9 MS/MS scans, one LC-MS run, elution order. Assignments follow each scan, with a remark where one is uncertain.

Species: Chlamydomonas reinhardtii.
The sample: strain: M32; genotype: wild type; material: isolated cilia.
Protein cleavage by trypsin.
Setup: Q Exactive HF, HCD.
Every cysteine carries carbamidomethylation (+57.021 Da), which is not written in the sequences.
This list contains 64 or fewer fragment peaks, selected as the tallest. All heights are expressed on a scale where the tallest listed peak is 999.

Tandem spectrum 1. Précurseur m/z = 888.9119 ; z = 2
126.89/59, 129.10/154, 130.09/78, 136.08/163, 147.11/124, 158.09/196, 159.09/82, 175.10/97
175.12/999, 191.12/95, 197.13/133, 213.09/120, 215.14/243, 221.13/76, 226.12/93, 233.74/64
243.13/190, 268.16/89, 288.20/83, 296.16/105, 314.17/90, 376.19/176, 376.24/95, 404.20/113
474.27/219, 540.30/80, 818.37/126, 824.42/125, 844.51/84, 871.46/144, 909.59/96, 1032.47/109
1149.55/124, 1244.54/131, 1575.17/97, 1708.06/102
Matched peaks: y1-17 = 158.09, y1 = 175.12, internal PD = 213.09, a2 = 215.14, b2 = 243.13, b3-18 = 296.16, b3 = 314.17, y4 = 474.27, y8 = 818.37, y10 = 1032.47, y12 = 1244.54
Potential peptides:
  ELAFAPDVDGGDDTPTR with an M+1 precursor 90%

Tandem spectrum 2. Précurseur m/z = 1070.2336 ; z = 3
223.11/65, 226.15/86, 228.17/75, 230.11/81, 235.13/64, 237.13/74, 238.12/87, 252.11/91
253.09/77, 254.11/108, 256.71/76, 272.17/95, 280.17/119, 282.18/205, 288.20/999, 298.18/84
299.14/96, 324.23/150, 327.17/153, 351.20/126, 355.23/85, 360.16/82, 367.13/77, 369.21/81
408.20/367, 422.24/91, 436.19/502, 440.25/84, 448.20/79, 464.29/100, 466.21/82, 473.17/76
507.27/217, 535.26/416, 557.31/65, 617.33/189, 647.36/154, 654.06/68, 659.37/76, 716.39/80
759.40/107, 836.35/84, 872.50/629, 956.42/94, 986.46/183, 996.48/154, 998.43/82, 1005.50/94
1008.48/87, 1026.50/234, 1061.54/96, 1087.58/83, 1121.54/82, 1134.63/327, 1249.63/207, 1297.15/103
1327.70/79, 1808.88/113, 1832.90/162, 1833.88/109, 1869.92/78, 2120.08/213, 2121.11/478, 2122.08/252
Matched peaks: b3 = 230.11, internal LPS-18 = 280.17, internal APL = 282.18, y2 = 288.20, internal LPS = 298.18, internal PSN = 299.14, internal PLL = 324.23, b4 = 327.17, internal PFD = 360.16, internal SAPL = 369.21, b5-18 = 422.24, internal PSNH = 436.19, b5 = 440.25, internal YGHD = 473.17, internal PSNHV = 535.26, y5 = 647.36, y7 = 872.50, b11 = 1087.58, y9 = 1134.63, y10 = 1249.63, y23^2 = 1327.70, y15 = 1808.88, y18 = 2120.08
Potential peptides:
  ASAPLLPSNHVPTITTYGHDYVPKPFDLR with an M+2 precursor 90%

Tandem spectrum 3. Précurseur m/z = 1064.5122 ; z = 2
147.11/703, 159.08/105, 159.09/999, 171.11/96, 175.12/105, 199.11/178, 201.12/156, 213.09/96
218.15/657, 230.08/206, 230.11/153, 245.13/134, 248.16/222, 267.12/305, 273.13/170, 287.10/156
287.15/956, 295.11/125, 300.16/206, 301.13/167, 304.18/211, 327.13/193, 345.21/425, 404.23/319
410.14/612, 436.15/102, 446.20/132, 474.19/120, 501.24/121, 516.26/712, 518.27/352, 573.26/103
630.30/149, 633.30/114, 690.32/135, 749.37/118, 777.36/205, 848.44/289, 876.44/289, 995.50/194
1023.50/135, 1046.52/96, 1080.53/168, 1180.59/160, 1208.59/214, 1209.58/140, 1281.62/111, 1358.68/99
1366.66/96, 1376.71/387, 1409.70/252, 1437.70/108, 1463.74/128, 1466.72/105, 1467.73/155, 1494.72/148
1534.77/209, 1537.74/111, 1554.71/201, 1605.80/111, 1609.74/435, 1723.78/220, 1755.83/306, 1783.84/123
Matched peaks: y1 = 147.11, internal AAS = 230.11, y2 = 248.16, a2 = 267.12, b2 = 295.11, internal DLA = 300.16, y3 = 345.21, b3 = 410.14, y12 = 1208.59, y14-18 = 1358.68, y14 = 1376.71, y15 = 1463.74, y16 = 1534.77, b15 = 1554.71, y17 = 1605.80, a18 = 1755.83, b18 = 1783.84
Potential peptides:
  MYDLAASPAEILAADGATPTK with a sodium ion in place of a proton (+21.982 Da); the site is not settled 90%

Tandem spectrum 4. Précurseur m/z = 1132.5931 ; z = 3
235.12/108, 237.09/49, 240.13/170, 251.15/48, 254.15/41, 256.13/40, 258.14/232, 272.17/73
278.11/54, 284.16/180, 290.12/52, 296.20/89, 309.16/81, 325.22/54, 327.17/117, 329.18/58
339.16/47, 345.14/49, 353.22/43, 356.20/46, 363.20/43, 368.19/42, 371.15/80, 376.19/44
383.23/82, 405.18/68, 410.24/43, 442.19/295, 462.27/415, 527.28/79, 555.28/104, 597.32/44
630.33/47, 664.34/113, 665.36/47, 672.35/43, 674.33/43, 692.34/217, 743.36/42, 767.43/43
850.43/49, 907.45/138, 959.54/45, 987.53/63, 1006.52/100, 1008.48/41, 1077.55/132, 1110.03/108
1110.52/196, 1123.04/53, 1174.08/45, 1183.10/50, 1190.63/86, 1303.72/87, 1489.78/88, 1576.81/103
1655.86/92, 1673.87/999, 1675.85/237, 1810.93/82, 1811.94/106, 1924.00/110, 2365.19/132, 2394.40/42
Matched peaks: internal HP = 235.12, b3-18 = 240.13, internal LH = 251.15, b3 = 258.14, internal GGY = 278.11, internal SPV = 284.16, internal PVV = 296.20, internal PTQ-18 = 309.16, internal PTQ = 327.17, internal GTLG = 329.18, internal TQD = 345.14, b4-18 = 353.22, internal PSGE = 371.15, internal SPVV = 383.23, internal GYSP = 405.18, b5-18 = 410.24, internal PTQD = 442.19, y4 = 462.27, internal PTQDL = 555.28, internal PSGELL = 597.32, b7-18 = 630.33, internal PTQDLH = 692.34, y8 = 850.43, y9 = 907.45, y10 = 1006.52, y11 = 1077.55, y23^2 = 1183.10, y12 = 1190.63, y13 = 1303.72, y15 = 1489.78, y16 = 1576.81, y17-18 = 1655.86, y17 = 1673.87, y18 = 1810.93, y18 isotope = 1811.94, y19 = 1924.00, y23 = 2365.19
Potential peptides:
  VGTLGGYSPVVPTQDLHPSGELLAVGSSVDSTVR with an M+1 precursor 90%

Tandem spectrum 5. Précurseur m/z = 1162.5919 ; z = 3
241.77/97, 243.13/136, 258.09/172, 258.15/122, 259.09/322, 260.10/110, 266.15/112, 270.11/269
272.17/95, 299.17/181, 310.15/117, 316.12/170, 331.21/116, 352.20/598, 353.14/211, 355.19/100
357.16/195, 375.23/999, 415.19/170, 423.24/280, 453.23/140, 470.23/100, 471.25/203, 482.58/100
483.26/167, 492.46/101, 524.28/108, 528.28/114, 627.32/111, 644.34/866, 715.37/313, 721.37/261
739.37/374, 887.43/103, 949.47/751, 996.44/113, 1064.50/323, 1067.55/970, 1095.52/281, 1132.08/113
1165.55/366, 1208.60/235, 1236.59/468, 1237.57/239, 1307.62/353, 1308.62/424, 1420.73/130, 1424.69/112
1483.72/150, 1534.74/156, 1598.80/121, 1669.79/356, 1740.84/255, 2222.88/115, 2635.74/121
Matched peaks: internal PC = 258.09, internal LSG = 258.15, internal CV = 260.10, internal PGD = 270.11, internal NLA = 299.17, internal HAT = 310.15, internal SGGN = 316.12, b3 = 352.20, internal PCV = 357.16, y3 = 375.23, b4 = 423.24, b5 = 524.28, y6-17 = 627.32, y6 = 644.34, y7 = 715.37, b7-18 = 721.37, b7 = 739.37, y9 = 949.47, b9 = 996.44, y10 = 1064.50, b10 = 1095.52, y11 = 1165.55, b11 = 1208.60, y12 = 1236.59, y13 = 1307.62, y13 isotope = 1308.62, y14 = 1420.73, y15 = 1534.74
Potential peptides:
  TLHATTNPCVLSGGNVLTLNLAATDSFAPGDTVR with an M+2 precursor 65%
  TLHATTNPCVLSGGN(deam)VLTLNLAATDSFAPGDTVR with an M+1 precursor 30%

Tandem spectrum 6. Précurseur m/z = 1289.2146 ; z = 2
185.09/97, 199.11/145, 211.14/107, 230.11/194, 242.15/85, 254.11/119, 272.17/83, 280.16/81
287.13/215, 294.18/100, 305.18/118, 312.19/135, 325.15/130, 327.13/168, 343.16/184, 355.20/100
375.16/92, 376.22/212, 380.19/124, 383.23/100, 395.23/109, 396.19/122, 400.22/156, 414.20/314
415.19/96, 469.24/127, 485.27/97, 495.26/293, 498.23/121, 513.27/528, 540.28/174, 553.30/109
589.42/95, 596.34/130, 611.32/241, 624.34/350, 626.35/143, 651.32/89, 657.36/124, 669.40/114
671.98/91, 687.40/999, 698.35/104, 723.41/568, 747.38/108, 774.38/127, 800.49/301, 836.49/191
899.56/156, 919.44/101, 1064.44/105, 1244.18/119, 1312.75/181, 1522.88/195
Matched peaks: internal TGA = 230.11, internal AAV = 242.15, internal GTGA = 287.13, internal IPT-18 = 294.18, y3 = 305.18, internal IPT = 312.19, internal PSSA = 343.16, y4 = 376.22, internal PTIA = 383.23, internal PLPS = 395.23, b5 = 400.22, internal PSSAA = 414.20, b6-18 = 469.24, internal PSSAAV = 513.27, b7-18 = 540.28, internal PLPSSA = 553.30, b8-18 = 611.32, y7-18 = 669.40, y7 = 687.40, b9-18 = 774.38, y8 = 800.49, y9 = 899.56, y14 = 1312.75, y16 = 1522.88
Potential peptides:
  LGTGASAAYYVPLPSSAAVIPTIASAK with an M+1 precursor 90%

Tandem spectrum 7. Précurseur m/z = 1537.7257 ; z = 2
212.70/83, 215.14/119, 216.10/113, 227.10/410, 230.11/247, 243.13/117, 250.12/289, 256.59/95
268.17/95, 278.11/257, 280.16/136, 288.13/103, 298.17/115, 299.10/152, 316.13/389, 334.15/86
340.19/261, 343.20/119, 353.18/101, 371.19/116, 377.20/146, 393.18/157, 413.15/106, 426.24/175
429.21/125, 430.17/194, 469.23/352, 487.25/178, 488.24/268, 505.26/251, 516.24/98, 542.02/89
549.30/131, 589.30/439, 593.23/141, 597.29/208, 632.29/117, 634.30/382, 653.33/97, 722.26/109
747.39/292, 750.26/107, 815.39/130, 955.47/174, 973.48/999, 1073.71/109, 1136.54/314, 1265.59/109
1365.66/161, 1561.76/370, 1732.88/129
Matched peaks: internal EL-28 = 215.14, internal PE = 227.10, internal TQ = 230.11, internal EL = 243.13, internal NY-28 = 250.12, internal NY = 278.11, internal PVT-18 = 280.16, a2 = 288.13, internal PVT = 298.17, b2 = 316.13, internal PEL = 340.19, internal LEQ-18 = 353.18, internal LEQ = 371.19, y3 = 377.20, internal TQY = 393.18, b3-17 = 413.15, internal PVTQ = 426.24, b3 = 430.17, internal PELE = 469.23, y4-18 = 487.25, y4-17 = 488.24, y4 = 505.26, internal PVTQY = 589.30, b4 = 593.23, internal PELEQ = 597.29, y5 = 634.30, y6 = 747.39, b6-17 = 750.26, y8-18 = 955.47, y8 = 973.48, y9 = 1136.54, y11 = 1365.66, y13 = 1561.76
Potential peptides:
  WENYSSGEELFGLPVTQYPELEQTEK with an M+1 precursor 90%

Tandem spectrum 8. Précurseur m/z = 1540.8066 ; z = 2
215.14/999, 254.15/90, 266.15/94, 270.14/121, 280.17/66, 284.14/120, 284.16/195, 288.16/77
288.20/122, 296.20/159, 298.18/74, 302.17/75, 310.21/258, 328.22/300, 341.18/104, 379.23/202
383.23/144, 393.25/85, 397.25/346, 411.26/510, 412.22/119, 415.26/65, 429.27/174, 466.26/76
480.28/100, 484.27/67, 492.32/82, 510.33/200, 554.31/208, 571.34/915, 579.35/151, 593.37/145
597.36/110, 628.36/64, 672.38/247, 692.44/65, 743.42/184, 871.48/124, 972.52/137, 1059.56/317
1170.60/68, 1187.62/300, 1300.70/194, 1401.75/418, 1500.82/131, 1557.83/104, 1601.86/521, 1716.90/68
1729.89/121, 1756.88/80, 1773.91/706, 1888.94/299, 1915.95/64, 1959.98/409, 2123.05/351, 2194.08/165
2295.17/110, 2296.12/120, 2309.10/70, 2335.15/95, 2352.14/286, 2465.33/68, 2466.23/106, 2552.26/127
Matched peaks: b2 = 215.14, internal ATP = 270.14, internal PW = 284.14, internal TVT-18 = 284.16, internal TVS = 288.16, y2 = 288.20, internal TVT = 302.17, b3-18 = 310.21, b3 = 328.22, b4-18 = 411.26, internal TVTL = 415.26, b4 = 429.27, b5-18 = 510.33, y4-17 = 554.31, y4 = 571.34, b6-18 = 597.36, y5 = 672.38, y6 = 743.42, y7 = 871.48, y8 = 972.52, y9 = 1059.56, y10-17 = 1170.60, y10 = 1187.62, y11 = 1300.70, y12 = 1401.75, y13 = 1500.82, y14 = 1601.86, y15 = 1716.90, y16-17 = 1756.88, y16 = 1773.91, y17 = 1888.94, y18 = 1959.98, y19 = 2123.05, y20 = 2194.08, y22 = 2352.14, y24 = 2552.26
Potential peptides:
  TLLTVSLGTAYADGDTVTLQSTQATPWLR with an M+1 precursor 99%

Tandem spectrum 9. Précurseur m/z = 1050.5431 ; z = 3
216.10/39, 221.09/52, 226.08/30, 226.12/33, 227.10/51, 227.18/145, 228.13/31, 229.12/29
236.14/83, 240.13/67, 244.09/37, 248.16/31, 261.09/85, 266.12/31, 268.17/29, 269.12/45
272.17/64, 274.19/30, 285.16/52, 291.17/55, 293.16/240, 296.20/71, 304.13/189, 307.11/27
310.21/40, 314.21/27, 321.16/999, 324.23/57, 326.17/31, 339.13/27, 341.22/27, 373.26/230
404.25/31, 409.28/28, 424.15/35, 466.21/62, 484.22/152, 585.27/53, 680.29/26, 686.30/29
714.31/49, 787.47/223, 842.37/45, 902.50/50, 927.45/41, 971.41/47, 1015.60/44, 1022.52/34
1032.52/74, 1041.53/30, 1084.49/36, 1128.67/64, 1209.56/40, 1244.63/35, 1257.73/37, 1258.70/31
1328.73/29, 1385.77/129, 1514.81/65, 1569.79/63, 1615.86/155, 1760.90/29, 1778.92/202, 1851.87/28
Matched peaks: b2 = 221.09, y2 = 248.16, y8 = 927.45, y9-18 = 1022.52, y11 = 1244.63, y14 = 1569.79
Potential peptides:
  GYMEYINGLPLISQPEVFGLHENADITK with an M+1 precursor 35%
  GYMEYIN(deam)GLPLISQPEVFGLHENADITK 20%